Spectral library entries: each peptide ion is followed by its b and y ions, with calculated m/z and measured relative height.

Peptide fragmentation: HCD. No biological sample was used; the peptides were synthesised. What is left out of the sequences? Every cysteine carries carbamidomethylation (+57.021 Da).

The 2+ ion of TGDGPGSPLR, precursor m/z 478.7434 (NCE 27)
159.08 [0.51] [b2]
175.12 [0.09] [y1]
274.10 [0.43] [b3]
288.20 [0.02] [y2]
313.68 [0.67] [y6^2]
331.12 [0.28] [b4]
342.20 [0.27] [y7^2]
385.26 [0.62] [y3]
399.71 [0.07] [y8^2]
472.29 [0.23] [y4]
485.20 [0.02] [b6]
529.31 [0.35] [y5]
572.23 [0.05] [b7]
626.36 [1.00] [y6]
683.38 [0.92] [y7]
782.37 [0.01] [b9]
798.41 [0.46] [y8]
855.43 [0.18] [y9]

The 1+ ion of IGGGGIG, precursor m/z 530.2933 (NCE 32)
171.11 [0.10] [b2]
189.12 [0.09] [y2]
228.13 [0.12] [b3]
246.14 [0.04] [y3]
285.16 [0.24] [b4]
303.17 [0.04] [y4]
342.18 [1.00] [b5]
360.19 [0.04] [y5]
417.21 [0.08] [y6]
455.26 [0.16] [b6]

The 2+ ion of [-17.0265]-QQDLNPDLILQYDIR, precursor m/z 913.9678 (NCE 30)
175.12 [0.06] [y1]
240.10 [0.09] [b2]
288.20 [0.21] [y2]
355.12 [0.54] [b3]
403.23 [0.07] [y3]
468.21 [0.20] [b4]
566.29 [0.12] [y4]
582.25 [0.17] [b5]
623.35 [0.07] [y10^2]
679.30 [0.02] [b6]
694.35 [0.17] [y5]
794.33 [0.03] [b7]
807.44 [0.43] [y6]
907.42 [0.04] [b8]
920.52 [0.21] [y7]
1020.50 [0.02] [b9]
1033.60 [0.13] [y8]
1148.63 [0.04] [y9]
1245.68 [1.00] [y10]
1359.73 [0.14] [y11]

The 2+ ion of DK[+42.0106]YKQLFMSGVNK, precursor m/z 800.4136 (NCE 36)
147.11 [0.22] [y1]
261.16 [0.65] [y2]
286.14 [1.00] [b2]
360.22 [0.07] [y3]
417.25 [0.17] [y4]
449.20 [0.30] [b3]
483.26 [0.02] [b7^2]
504.28 [0.30] [y5]
576.32 [0.05] [y10^2]
577.30 [0.05] [b4]
635.32 [0.22] [y6]
705.36 [0.24] [b5]
782.39 [0.24] [y7]
818.44 [0.16] [b6]
895.47 [0.21] [y8]
965.51 [0.12] [b7]
1023.53 [0.16] [y9]
1096.55 [0.02] [b8]
1151.62 [0.14] [y10]
1240.60 [0.03] [b10]
1314.69 [0.07] [y11]

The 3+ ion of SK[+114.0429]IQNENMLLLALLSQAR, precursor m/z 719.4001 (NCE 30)
175.12 [0.12] [y1]
246.16 [0.15] [y2]
330.18 [0.05] [b2]
374.21 [0.19] [y3]
443.26 [0.05] [b3]
461.25 [0.94] [y4]
464.73 [0.10] [b7^2]
530.25 [0.23] [b8^2]
571.32 [0.06] [b4]
574.33 [0.81] [y5]
586.79 [0.25] [b9^2]
643.33 [0.30] [b10^2]
687.41 [0.73] [y6]
699.87 [0.25] [b11^2]
735.39 [0.19] [b12^2]
758.45 [1.00] [y7]
814.41 [0.06] [b6]
871.54 [0.65] [y8]
928.45 [0.12] [b7]
984.62 [0.33] [y9]
1059.49 [0.20] [b8]
1172.57 [0.23] [b9]
1285.66 [0.16] [b10]

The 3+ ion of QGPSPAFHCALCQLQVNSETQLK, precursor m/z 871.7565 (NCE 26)
147.11 [0.08] [y1]
186.09 [0.09] [b2]
260.20 [0.10] [y2]
283.14 [0.02] [b3]
353.19 [0.03] [y6^2]
370.17 [0.03] [b4]
388.26 [0.08] [y3]
489.30 [0.15] [y4]
523.78 [0.04] [y9^2]
527.23 [0.03] [b10^2]
583.77 [0.09] [b11^2]
618.35 [0.04] [y5]
663.79 [0.22] [b12^2]
705.38 [0.29] [y6]
724.36 [0.09] [y12^2]
727.82 [0.32] [b13^2]
784.36 [0.39] [b14^2]
819.42 [0.96] [y7]
822.39 [0.06] [b8]
848.39 [0.26] [b15^2]
897.92 [0.10] [b16^2]
918.49 [1.00] [y8]
964.97 [0.10] [y16^2]
1038.50 [0.09] [y17^2]
1046.55 [0.94] [y9]
1122.55 [0.31] [y19^2]
1159.63 [0.42] [y10]
1166.54 [0.14] [b11]
1214.59 [0.26] [y21^2]
1243.10 [0.11] [y22^2]
1287.69 [0.14] [y11]
1326.57 [0.08] [b12]
1447.72 [0.14] [y12]

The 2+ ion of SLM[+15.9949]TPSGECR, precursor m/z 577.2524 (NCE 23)
175.12 [0.02] [y1]
201.12 [0.12] [b2]
335.15 [0.06] [y2]
348.16 [0.21] [b3]
353.15 [0.02] [y6^2]
449.21 [0.36] [b4]
477.19 [0.85] [y8^2]
521.21 [0.04] [y4]
533.74 [0.06] [y9^2]
608.25 [0.05] [y5]
705.30 [1.00] [y6]
806.35 [0.58] [y7]
819.36 [0.02] [b8]
953.38 [0.25] [y8]

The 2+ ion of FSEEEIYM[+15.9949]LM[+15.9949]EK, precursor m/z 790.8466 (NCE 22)
147.11 [0.11] [y1]
235.11 [0.28] [b2]
276.16 [0.20] [y2]
364.15 [0.18] [b3]
423.19 [0.35] [y3]
423.69 [0.01] [y6^2]
480.23 [0.01] [y7^2]
493.19 [0.32] [b4]
536.27 [0.32] [y4]
544.75 [0.02] [y8^2]
609.28 [0.04] [y9^2]
622.24 [0.39] [b5]
673.80 [0.21] [y10^2]
683.31 [0.41] [y5]
717.31 [0.24] [y11^2]
735.32 [0.32] [b6]
846.37 [1.00] [y6]
898.38 [0.08] [b7]
959.46 [0.37] [y7]
1045.42 [0.06] [b8]
1088.50 [0.29] [y8]
1158.50 [0.06] [b9]
1217.54 [0.21] [y9]
1305.54 [0.04] [b10]
1346.59 [0.10] [y10]
1433.62 [0.04] [y11]
1434.58 [0.05] [b11]